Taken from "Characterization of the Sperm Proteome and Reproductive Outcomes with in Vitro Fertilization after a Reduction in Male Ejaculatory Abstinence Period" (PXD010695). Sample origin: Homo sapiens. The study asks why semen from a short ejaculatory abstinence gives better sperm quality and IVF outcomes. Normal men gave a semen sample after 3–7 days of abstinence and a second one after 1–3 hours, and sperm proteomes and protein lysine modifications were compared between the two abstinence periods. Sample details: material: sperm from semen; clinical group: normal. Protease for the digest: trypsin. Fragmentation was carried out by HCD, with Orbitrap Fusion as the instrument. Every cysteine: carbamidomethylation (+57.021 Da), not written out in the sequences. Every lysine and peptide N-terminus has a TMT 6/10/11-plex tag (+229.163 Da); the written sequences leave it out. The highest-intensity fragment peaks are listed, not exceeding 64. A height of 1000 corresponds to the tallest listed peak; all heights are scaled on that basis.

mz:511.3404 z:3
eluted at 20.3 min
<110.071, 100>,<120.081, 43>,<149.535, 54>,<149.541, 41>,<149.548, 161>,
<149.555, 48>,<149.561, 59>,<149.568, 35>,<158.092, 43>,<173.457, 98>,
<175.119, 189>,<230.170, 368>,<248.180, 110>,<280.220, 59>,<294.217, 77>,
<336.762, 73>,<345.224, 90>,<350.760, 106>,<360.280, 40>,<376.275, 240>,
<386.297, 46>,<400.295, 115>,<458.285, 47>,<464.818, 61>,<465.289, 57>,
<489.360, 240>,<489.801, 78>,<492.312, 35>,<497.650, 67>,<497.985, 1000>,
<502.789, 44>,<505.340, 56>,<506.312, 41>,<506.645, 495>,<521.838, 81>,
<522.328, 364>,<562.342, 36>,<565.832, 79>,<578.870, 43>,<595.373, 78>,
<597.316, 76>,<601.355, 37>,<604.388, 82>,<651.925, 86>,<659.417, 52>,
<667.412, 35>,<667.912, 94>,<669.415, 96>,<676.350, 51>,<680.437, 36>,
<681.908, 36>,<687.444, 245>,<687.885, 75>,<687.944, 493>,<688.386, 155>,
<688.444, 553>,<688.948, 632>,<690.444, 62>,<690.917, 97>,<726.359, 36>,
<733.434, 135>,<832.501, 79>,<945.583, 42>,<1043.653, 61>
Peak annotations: {"cleaved tag": 230.170, "b1(2+)": 294.217, "b2(2+)": 350.760, "y1": 376.275, "b3(2+)": 400.295, "b4(2+)": 464.818, "y2": 489.360, "precursor-H2O(3+)": 505.340, "b5(2+)": 522.328, "b6(2+)": 578.870, "y3": 604.388, "y4": 733.434, "y5": 832.501, "y6": 945.583, "b5": 1043.653}
Rank 1: KIVEDIK
Posterior probability: 0.99
Runners-up: none found
Modifications: only the fixed ones; Monoisotopic mass: 1530.9954 Da; Precursor mass error: +2.6 ppm; Intensity explained: 25%; Protein: Actin-related protein T3 (ACTRT3, Q9BYD9); Protein positions: 206-212; Order not fixed by the main ion series: none